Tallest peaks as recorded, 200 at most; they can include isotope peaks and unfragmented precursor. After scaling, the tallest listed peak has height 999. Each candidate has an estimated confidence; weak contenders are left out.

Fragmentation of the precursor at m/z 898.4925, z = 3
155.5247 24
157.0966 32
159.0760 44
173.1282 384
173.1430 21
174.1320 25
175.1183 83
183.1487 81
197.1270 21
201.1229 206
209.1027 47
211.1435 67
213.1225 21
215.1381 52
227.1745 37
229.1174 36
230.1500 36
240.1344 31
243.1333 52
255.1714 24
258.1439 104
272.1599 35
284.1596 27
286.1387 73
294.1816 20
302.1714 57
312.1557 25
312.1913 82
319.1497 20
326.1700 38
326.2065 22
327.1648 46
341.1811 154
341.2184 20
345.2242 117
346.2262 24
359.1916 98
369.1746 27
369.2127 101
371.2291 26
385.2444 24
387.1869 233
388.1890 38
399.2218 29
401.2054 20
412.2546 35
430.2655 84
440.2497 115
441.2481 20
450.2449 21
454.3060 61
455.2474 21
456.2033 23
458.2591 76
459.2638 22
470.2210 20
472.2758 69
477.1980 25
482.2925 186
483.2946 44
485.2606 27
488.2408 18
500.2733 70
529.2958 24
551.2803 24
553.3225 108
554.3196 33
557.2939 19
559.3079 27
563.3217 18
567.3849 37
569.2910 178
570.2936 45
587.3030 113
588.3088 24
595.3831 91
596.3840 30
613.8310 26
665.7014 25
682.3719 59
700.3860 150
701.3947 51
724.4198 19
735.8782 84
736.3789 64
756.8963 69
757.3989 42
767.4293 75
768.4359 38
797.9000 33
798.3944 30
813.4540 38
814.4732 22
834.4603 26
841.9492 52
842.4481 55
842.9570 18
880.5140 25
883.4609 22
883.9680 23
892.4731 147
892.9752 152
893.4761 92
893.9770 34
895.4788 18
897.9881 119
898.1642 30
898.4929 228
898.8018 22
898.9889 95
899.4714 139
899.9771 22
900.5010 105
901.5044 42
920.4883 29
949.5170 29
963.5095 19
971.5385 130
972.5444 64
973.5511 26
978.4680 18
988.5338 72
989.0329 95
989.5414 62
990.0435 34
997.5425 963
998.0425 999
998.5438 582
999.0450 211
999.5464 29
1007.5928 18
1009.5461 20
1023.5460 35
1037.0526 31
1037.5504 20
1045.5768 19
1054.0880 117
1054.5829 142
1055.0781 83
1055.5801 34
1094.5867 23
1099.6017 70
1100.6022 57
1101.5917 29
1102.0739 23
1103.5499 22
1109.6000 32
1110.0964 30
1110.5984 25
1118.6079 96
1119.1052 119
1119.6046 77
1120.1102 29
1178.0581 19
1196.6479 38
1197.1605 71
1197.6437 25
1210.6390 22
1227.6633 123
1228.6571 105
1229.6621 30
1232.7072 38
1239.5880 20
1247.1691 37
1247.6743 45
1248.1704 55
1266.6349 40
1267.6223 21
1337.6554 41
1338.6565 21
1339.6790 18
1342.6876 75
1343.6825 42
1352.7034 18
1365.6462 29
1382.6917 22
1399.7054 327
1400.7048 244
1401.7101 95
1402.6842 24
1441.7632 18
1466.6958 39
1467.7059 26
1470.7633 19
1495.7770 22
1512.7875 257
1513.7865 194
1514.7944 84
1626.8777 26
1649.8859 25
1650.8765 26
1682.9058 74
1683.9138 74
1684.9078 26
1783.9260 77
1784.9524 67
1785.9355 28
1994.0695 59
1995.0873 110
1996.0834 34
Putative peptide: SITGVEIPITGILGDQQASLFAHGIR, 99%
Monoisotopic mass: 2692.4548 Da | Bond coverage: 19 of 25 | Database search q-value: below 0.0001 | From protein: Glycerol kinase (glpK, O66746) | Position in protein: 224-249 | Taxon: Aquifex aeolicus
Assignments: 175.1183 [y1] | 345.2242 [y3] | 553.3225 [y5] | 900.5010 [y8] | 971.5385 [y9] | 1099.6017 [y10] | 1227.6633 [y11] | 1342.6876 [y12] | 1399.7054 [y13] | 1512.7875 [y14] | 756.8963 [y14++] | 1682.9058 [y16] | 841.9492 [y16++] | 1783.9260 [y17] | 892.4731 [y17++] | 997.5425 [y19++] | 1054.0880 [y20++] | 1118.6079 [y21++] | 1196.6479 [y23++] | 1247.1691 [y24++] | 201.1229 [b2] | 302.1714 [b3] | 359.1916 [b4] | 458.2591 [b5] | 587.3030 [b6] | 700.3860 [b7] | 1994.0695 [b20] | 1210.6390 [y11-NH3] | 1382.6917 [y13-NH3] | 1495.7770 [y14-NH3] | 988.5338 [y19-H2O++] | 1045.5768 [y20-NH3++] | 1109.6000 [y21-H2O++] | 284.1596 [b3-H2O] | 341.1811 [b4-H2O] | 440.2497 [b5-H2O] | 569.2910 [b6-H2O] | 682.3719 [b7-H2O] | 173.1282 [a2] | 430.2655 [a5] | 559.3079 [a6] | 898.4929 [precursor+++] | 157.0966 [internal-GV] | 159.0760 [internal-TG] | 183.1487 [internal-IP-CO] | 197.1270 [internal-IT-H2O] | 209.1027 [internal-AH] | 211.1435 [internal-IP] | 215.1381 [internal-IT] | 227.1745 [internal-IL] | 229.1174 [internal-VE] | 240.1344 [internal-TGV-H2O] | 243.1333 [internal-EI] | 258.1439 [internal-TGV] | 272.1599 [internal-ITG] | 286.1387 [internal-GVE] | 294.1816 [internal-PIT-H2O] | 312.1913 [internal-PIT] | 341.2184 [internal-GILG] | 369.2127 [internal-PITG] | 371.2291 [internal-ITGV] | 385.2444 [internal-ITGI] | 387.1869 [internal-TGVE] | 399.2218 [internal-GVEI] | 482.2925 [internal-PITGI] | 595.3831 [internal-PITGIL] | 174.1320 [a2 M+1] | 346.2262 [y3 M+1] | 388.1890 [internal-TGVE M+1] | 459.2638 [b5 M+1] | 483.2946 [internal-PITGI M+1] | 570.2936 [b6-H2O M+1] | 588.3088 [b6 M+1] | 596.3840 [internal-PITGIL M+1] | 701.3947 [b7 M+1] | 757.3989 [y14++ M+1] | 842.4481 [y16++ M+1] | 842.9570 [y16++ M+2] | 892.9752 [y17++ M+1] | 893.4761 [y17++ M+2] | 893.9770 [y17++ M+3] | 901.5044 [y8 M+1] | 972.5444 [y9 M+1] | 973.5511 [y9 M+2] | 989.0329 [y19-H2O++ M+1] | 989.5414 [y19-H2O++ M+2] | 990.0435 [y19-H2O++ M+3] | 998.0425 [y19++ M+1] | 998.5438 [y19++ M+2] | 999.0450 [y19++ M+3] | 1054.5829 [y20++ M+1] | 1055.0781 [y20++ M+2] | 1055.5801 [y20++ M+3] | 1100.6022 [y10 M+1] | 1110.0964 [y21-H2O++ M+1] | 1110.5984 [y21-H2O++ M+2] | 1119.1052 [y21++ M+1] | 1119.6046 [y21++ M+2] | 1120.1102 [y21++ M+3] | 1228.6571 [y11 M+1] | 1229.6621 [y11 M+2] | 1247.6743 [y24++ M+1] | 1248.1704 [y24++ M+2] | 1343.6825 [y12 M+1] | 1400.7048 [y13 M+1] | 1401.7101 [y13 M+2] | 1513.7865 [y14 M+1] | 1514.7944 [y14 M+2] | 1683.9138 [y16 M+1] | 1684.9078 [y16 M+2] | 1995.0873 [b20 M+1] | 1996.0834 [b20 M+2]

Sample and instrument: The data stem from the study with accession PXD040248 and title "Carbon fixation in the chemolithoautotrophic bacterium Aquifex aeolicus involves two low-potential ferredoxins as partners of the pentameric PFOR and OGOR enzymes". The sample under study is from Aquifex aeolicus. Conditions of this sample: strain: VF5; material: cells; medium: SME mineral medium with H2/CO2 and thiosulfate; time: late exponential phase; extract: soluble fraction. Proteins were digested with trypsin. Recorded with HCD fragmentation (instrument: Q Exactive).